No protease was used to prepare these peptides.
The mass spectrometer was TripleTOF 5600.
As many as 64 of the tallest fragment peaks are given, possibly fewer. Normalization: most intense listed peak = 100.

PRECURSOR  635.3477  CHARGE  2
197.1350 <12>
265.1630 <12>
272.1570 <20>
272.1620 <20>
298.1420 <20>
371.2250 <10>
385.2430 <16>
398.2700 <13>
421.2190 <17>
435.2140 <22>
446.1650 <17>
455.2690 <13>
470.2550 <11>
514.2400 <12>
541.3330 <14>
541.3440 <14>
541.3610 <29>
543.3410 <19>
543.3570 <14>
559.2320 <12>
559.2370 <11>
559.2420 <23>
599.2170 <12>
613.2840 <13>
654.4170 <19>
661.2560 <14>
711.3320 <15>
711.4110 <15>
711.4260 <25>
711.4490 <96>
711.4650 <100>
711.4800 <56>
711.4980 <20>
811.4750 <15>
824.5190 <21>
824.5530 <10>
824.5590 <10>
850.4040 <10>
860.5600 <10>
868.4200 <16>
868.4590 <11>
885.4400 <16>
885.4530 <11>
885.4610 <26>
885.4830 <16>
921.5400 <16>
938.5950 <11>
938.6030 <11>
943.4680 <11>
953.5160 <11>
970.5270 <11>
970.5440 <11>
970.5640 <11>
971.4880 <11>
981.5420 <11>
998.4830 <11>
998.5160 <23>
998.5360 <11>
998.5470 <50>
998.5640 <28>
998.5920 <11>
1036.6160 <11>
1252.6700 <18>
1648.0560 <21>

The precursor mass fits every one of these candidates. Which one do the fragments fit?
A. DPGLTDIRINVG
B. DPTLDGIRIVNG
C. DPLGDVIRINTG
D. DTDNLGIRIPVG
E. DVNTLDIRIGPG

D fits best. How many b and y ions match? 2 for A, 2 for B, 0 for C, 11 for D and 0 for E.

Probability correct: 99%
What each peak is: {"y(3)": 272.1620, "y(4)": 385.2430, "b(4)": 446.1650, "y(5)": 541.3440, "b(5)": 559.2370, "b(6)-NH3": 599.2170, "y(6)": 654.4170, "b(7)-H2O": 711.3320, "y(7)": 711.4490, "y(8)": 824.5190, "b(8)-NH3": 868.4200, "b(8)": 885.4400, "y(9)-NH3": 921.5400, "y(9)": 938.5950, "a(9)": 970.5270, "b(9)": 998.5360, "y(10)-NH3": 1036.6160}